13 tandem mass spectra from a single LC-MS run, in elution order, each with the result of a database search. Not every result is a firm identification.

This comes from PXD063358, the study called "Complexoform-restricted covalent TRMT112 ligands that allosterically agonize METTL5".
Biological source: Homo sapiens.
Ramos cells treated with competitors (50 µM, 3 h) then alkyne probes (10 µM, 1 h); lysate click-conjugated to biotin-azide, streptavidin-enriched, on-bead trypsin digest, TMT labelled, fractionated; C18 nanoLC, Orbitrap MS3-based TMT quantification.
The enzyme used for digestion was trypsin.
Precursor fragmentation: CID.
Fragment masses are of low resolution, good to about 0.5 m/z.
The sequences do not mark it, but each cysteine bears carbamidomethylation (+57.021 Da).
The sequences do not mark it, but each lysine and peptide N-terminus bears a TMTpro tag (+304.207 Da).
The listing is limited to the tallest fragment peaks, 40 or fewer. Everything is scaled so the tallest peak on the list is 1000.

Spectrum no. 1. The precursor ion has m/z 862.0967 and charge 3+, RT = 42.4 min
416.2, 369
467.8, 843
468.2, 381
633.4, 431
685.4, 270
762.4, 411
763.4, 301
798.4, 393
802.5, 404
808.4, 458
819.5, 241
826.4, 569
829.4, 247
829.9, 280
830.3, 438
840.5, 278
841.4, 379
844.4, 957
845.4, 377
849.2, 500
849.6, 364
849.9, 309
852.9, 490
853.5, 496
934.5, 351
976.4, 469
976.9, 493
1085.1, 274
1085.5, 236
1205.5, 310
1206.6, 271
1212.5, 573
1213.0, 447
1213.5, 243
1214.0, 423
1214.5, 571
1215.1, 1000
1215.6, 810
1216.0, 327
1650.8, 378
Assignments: 467.8 y9 2+, 976.9 y19 2+, 633.4 b3, 762.4 b4, 1650.8 b13, 416.2 y4, 934.5 y9, 1205.5 b21 2+, 1085.1 b18 2+
Assignment: NVDELSSLQSSADTSSSRPGSR
Match probability: 60%
Other contenders: something else (confidence 40%)

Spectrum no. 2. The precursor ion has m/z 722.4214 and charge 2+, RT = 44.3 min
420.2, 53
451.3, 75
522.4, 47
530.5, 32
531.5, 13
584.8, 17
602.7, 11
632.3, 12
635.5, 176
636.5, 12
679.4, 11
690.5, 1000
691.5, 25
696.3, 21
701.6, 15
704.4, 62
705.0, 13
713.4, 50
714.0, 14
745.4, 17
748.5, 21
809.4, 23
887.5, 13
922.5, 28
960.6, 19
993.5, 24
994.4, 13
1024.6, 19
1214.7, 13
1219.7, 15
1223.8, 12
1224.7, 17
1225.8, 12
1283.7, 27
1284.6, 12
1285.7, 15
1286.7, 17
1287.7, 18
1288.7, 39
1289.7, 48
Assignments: 635.5 y3, 451.3 y1, 420.2 b1, 713.4 p-H2O 2+, 522.4 y2, 922.5 b5, 993.5 b6, 809.4 b4, 748.5 y4, 696.3 b3, 994.4 b6 isotope, 636.5 y3 isotope
Assignment: DM(+15.99)EIIAK
Match probability: 99%
Chemical formula: C51[13C]14H112N10[15N]4O19S
Cleavages seen: 5 of 6
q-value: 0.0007
Species: Homo sapiens

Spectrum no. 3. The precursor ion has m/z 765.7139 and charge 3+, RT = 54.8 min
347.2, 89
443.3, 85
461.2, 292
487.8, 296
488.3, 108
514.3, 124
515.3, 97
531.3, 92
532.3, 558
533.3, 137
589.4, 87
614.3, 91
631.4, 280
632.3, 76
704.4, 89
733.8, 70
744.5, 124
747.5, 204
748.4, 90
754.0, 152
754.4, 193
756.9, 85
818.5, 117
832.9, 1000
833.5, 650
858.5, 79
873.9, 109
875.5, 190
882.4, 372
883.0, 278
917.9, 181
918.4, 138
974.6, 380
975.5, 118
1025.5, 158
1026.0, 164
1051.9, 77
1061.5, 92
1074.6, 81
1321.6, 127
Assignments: 832.9 b13 2+, 532.3 y5, 974.6 b7, 882.4 b14 2+, 487.8 b7 2+, 461.2 y4, 631.4 y6, 875.5 b6, 917.9 b15 2+, 1025.5 b17 2+, 533.3 y5 isotope, 1321.6 y12, 744.5 y7, 514.3 y5-H2O, 975.5 b7 isotope, 531.3 b8 2+, 1061.5 b8 or b18 2+, 614.3 y6-NH3, 347.2 y3, 704.4 b4, 589.4 b3, 443.3 y4-H2O, 1074.6 y10, 858.5 y8, 1051.9 b18-H2O 2+, 632.3 y6 isotope
Assignment: GNIDGNVSCSENLVANTAR
Match probability: 99%
Chemical formula: C86[13C]7H156N28[15N]2O35S
Cleavages seen: 13 of 18
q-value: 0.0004
Species: Homo sapiens

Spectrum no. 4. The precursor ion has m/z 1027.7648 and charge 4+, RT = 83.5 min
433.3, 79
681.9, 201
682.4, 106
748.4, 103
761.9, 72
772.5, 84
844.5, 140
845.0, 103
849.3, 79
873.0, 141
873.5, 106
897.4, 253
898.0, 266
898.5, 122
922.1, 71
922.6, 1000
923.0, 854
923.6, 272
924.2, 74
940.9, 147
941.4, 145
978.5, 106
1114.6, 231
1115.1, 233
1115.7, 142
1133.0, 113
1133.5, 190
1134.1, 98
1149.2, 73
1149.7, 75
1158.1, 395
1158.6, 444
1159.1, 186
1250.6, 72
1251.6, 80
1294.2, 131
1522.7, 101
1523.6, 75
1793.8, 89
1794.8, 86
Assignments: 922.6 b13 2+, 1158.6 b18 2+, 897.4 y16 2+, 1115.1 b17 2+, 681.9 b8 2+, 940.9 y17 2+, 873.0 b12 2+, 844.5 b11 2+, 1294.2 b21 2+, 1133.0 y21 2+, 978.5 y8, 748.4 y6, 1522.7 y13, 1793.8 y16, 1794.8 y16 isotope, 1251.6 y10, 849.3 y15 2+, 433.3 y3, 1523.6 y13 isotope, 1149.2 b18-H2O 2+, 761.9 y13 2+, 1250.6 b20 2+
Assignment: EAKPGAAEPEVGVPSSLSPSSPSSSWTETDVEER
Match probability: 90%
Chemical formula: C164[13C]14H281N41[15N]4O65
Cleavages seen: 13 of 33
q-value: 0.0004
Species: Homo sapiens

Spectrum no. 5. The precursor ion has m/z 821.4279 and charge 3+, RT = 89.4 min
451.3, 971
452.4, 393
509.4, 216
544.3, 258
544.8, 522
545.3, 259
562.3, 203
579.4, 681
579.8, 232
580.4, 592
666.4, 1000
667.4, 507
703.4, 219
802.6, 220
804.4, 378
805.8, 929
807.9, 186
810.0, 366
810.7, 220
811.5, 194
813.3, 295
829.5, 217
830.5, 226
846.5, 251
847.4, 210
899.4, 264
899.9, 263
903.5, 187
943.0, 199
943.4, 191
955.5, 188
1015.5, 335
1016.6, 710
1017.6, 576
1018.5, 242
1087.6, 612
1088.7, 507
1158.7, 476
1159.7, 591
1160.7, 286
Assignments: 666.4 y3, 451.3 y1, 1016.6 b7, 579.4 y2, 1087.6 b8, 1017.6 b7 isotope, 544.8 b8 2+, 1088.7 b8 isotope, 667.4 y3 isotope, 1158.7 b9, 452.4 y1 isotope, 1015.5 y6, 899.4 b14 2+, 846.5 b5, 579.8 b9 2+, 829.5 y4, 562.3 y2-NH3, 903.5 b6
Assignment: AVELEGLAACEGEYSQK
Match probability: 99%
Chemical formula: C94[13C]14H174N22[15N]4O36S
Cleavages seen: 10 of 16
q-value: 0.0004
Species: Homo sapiens

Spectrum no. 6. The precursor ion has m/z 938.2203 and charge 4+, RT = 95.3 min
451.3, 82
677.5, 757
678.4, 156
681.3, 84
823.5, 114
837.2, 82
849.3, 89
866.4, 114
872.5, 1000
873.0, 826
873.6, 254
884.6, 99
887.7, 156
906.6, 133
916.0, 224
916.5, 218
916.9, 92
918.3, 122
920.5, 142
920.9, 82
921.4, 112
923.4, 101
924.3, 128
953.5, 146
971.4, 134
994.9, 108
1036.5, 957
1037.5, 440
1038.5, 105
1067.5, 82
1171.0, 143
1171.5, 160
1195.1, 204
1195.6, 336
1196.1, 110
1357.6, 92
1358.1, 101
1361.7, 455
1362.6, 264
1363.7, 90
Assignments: 872.5 y14 2+, 1036.5 b8, 677.5 y3, 1361.7 b11, 1037.5 b8 isotope, 1195.6 y21 2+, 1362.6 b11 isotope, 916.0 y15 2+, 678.4 y3 isotope, 906.6 y5, 866.4 b6, 923.4 b7, 1358.1 y24 2+, 451.3 y1
Assignment: SCDGAAGLPEVPAESSSSPPGSEVASLTQPEK
Match probability: 90%
Chemical formula: C146[13C]14H259N37[15N]4O59S
Cleavages seen: 9 of 31
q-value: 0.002
Species: Homo sapiens

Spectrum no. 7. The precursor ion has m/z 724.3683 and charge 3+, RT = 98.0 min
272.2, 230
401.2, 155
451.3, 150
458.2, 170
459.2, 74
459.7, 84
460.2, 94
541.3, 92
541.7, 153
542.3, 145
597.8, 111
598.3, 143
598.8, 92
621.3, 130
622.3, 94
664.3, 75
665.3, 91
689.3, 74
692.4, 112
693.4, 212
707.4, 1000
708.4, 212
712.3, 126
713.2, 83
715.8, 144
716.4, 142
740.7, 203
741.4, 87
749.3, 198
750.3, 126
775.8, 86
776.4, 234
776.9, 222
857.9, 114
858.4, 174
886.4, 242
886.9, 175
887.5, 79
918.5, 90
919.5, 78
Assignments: 886.4 b14 2+, 776.4 b12 2+, 272.2 y2, 740.7 b11 2+, 749.3 y7, 458.2 y4, 401.2 y3, 621.3 y5, 750.3 y7 isotope, 692.4 y6, 597.8 b8 2+, 918.5 b6
Assignment: GNEAELYIDIGAYGEPR
Match probability: 90%
Chemical formula: C90[13C]7H148N22[15N]2O32
Cleavages seen: 8 of 16
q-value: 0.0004
Species: Homo sapiens

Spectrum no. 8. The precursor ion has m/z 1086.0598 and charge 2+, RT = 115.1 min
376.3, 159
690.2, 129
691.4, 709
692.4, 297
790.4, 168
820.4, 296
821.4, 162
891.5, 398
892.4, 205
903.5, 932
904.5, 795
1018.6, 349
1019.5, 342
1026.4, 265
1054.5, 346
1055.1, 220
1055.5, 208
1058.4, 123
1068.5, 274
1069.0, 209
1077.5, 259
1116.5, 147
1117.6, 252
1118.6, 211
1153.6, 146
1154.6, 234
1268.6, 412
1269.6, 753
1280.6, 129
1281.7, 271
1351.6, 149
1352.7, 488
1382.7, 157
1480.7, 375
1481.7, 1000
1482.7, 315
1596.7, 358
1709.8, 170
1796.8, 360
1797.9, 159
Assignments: 903.5 y8, 691.4 b4, 1268.6 b9, 891.5 b6, 1480.7 y13, 1018.6 y9, 1054.5 b7, 692.4 b4 isotope, 820.4 b5, 1026.4 a7, 1117.6 y10, 1118.6 y10 isotope, 892.4 b6 isotope, 790.4 y7, 821.4 b5 isotope, 376.3 b1, 1351.6 y12, 1153.6 b8, 1280.6 y11
Assignment: ASIDEAYVDLTSAVQER
Match probability: 99%
Chemical formula: C87[13C]7H152N22[15N]2O34
Cleavages seen: 8 of 16
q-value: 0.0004
Species: Homo sapiens

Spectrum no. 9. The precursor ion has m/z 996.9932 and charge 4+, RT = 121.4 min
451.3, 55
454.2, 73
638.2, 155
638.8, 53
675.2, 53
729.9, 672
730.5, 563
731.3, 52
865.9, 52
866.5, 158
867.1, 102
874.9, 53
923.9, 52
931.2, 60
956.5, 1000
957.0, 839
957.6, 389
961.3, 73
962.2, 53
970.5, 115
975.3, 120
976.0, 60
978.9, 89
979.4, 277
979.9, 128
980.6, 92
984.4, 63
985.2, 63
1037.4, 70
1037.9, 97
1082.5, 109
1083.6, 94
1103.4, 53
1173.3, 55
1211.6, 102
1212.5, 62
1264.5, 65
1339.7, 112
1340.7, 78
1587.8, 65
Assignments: 956.5 y14 2+, 729.9 y10 2+, 638.2 y14 3+, 1339.7 b9, 1082.5 b7, 1211.6 b8, 1037.9 b15 2+, 1083.6 b7 isotope, 978.9 b14-H2O 2+, 1340.7 b9 isotope, 1587.8 b11, 1212.5 b8 isotope, 451.3 y1
Assignment: LSFSDDIEQTM(+15.99)EEEVPQDIPPTELHFGEK
Match probability: 90%
Chemical formula: C163[13C]14H272N36[15N]4O61S
Cleavages seen: 7 of 28
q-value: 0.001
Species: Homo sapiens

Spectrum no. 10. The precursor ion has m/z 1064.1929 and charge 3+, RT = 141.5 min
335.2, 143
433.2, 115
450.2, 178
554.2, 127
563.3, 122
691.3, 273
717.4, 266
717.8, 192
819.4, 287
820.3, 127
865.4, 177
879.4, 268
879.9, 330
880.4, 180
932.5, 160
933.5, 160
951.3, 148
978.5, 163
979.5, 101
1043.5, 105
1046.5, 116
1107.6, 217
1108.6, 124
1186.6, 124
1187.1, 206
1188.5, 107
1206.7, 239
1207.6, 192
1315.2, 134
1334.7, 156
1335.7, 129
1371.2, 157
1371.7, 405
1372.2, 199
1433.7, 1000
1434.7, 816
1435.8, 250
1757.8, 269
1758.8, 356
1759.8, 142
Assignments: 1433.7 b10, 1434.7 b10 isotope, 1371.7 b21 2+, 1758.8 y14 isotope, 879.9 y14 2+, 819.4 y6, 691.3 y5, 1757.8 y14, 717.4 b10 2+, 1206.7 b8, 1107.6 b7, 1187.1 b18 2+, 1207.6 b8 isotope, 450.2 y3, 865.4 b5, 978.5 b6, 932.5 y7, 1334.7 b9, 335.2 y2, 1335.7 b9 isotope, 820.3 y6 isotope, 1108.6 b7 isotope, 563.3 y4, 433.2 y3-NH3 or b5 2+, 1188.5 y9, 1043.5 y8-NH3, 979.5 b6 isotope
Assignment: GM(+15.99)ENLLEVQVPEDVEQQLQQLDCR
Match probability: 99%
Chemical formula: C127[13C]7H221N35[15N]2O48S2
Cleavages seen: 13 of 23
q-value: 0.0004
Species: Homo sapiens

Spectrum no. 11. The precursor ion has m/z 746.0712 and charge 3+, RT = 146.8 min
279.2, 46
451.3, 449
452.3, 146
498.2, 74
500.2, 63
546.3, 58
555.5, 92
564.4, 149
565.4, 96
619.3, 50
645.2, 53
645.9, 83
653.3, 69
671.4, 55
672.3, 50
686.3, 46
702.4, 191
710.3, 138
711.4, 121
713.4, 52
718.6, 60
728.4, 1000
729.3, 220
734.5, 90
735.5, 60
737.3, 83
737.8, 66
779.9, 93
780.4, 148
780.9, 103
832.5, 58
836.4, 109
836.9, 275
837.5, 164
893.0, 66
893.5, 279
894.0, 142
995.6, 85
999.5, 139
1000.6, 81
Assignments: 451.3 y8 2+, 837.5 b12-H2O 2+, 999.5 y9, 779.9 b11-H2O 2+, 995.6 b6, 1000.6 y9 isotope, 500.2 y9 2+, 832.5 b5, 619.3 b8 2+
Assignment: IGDELYLEPLEDGLSLR
Match probability: 90%
Chemical formula: C94[13C]7H163N21[15N]2O33
Cleavages seen: 4 of 16
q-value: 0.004
Species: Homo sapiens

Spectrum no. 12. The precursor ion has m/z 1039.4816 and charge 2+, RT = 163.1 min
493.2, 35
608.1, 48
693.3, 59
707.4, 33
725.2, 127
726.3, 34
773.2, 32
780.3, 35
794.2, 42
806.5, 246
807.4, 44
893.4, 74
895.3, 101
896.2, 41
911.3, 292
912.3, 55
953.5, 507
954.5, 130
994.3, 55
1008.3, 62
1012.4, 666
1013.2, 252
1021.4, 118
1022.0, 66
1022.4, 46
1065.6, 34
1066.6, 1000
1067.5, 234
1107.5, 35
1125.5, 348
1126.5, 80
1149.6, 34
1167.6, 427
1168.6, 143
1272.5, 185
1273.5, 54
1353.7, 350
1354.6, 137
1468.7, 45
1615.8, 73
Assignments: 1066.6 b6, 1012.4 y9, 953.5 b5, 1167.6 b7, 1353.7 b9, 1125.5 y10, 911.3 y8, 1013.2 y9 isotope, 806.5 b4, 1067.5 b6 isotope, 1272.5 y11, 1168.6 b7 isotope, 1354.6 b9 isotope, 954.5 b5 isotope, 725.2 y6, 1126.5 y10 isotope, 893.4 y8-H2O, 1615.8 b11, 693.3 b3, 912.3 y8 isotope, 994.3 y9-H2O, 1273.5 y11 isotope, 1468.7 b10, 807.4 b4 isotope, 1107.5 y10-H2O, 1149.6 b7-H2O, 726.3 y6 isotope, 707.4 y6-H2O
Assignment: LCDLFITGEDFDDDV
Match probability: 99%
Chemical formula: C85[13C]7H137N17[15N]2O33S
Cleavages seen: 8 of 14
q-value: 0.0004
Species: Homo sapiens

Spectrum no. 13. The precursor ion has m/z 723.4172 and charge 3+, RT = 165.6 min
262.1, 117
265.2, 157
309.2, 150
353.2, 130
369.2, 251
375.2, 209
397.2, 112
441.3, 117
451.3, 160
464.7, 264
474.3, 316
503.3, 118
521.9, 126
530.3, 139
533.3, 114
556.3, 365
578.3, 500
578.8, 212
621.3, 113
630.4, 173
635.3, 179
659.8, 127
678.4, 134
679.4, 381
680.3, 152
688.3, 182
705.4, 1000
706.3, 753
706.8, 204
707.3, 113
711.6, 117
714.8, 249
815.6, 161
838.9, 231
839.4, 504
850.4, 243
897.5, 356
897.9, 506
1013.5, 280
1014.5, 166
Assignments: 897.9 b14 2+, 578.3 b8 2+, 679.4 b10-H2O 2+, 474.3 y4, 1013.5 y9, 850.4 y8, 375.2 y3, 688.3 b10 2+, 1014.5 y9 isotope, 815.6 b5, 659.8 b9 2+, 262.1 y2, 397.2 y7 2+
Assignment: VANILINLYGM(+15.99)TAVLSR
Match probability: 90%
Chemical formula: C91[13C]7H167N23[15N]2O27S
Cleavages seen: 7 of 16
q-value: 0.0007
Species: Homo sapiens